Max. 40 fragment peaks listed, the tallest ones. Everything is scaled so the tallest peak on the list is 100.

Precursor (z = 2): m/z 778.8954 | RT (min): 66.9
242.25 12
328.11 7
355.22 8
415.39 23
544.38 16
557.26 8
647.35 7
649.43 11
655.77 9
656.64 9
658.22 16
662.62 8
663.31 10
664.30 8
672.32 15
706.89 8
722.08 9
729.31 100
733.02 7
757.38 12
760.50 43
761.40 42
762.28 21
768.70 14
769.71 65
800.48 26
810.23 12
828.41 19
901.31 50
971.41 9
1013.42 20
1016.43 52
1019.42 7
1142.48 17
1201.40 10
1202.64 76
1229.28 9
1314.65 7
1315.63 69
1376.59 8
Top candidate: LQIWDTAGQESFR[Label:13C(6)] - 99%
Theoretical neutral mass: 1555.7726 Da | Precursor error: +2.3 ppm | Intensity explained: 72% | Bond coverage: 11 of 12 | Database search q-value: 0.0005 | Measured neutral mass: 1555.776 Da | Residues whose order the peaks leave open: L1-Q2
Annotated peaks:
y(2) 328.11
y(3) 415.39
y(4) 544.38
y(5) 672.32
y(6) 729.31
y(7) 800.48
y(8) 901.31
y(9) 1016.43
y(10) 1202.64
y(11) 1315.63
y(11) 2+ 658.22
b(2) 242.25
b(3) 355.22
b(6) 757.38
b(7) 828.41
b(9) 1013.42
b(10) 1142.48
b(12) 1376.59
y(11)-H2O 2+ 649.43
b(7)-H2O 810.23
parent-H2O 2+ 769.71

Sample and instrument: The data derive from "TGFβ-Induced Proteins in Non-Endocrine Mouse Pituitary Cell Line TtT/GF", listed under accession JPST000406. Material from Mus musculus was analysed. The enzyme used for digestion was trypsin. Measurements were performed with LTQ Orbitrap as the instrument. The fragment scans are low resolution (about ±0.5 m/z).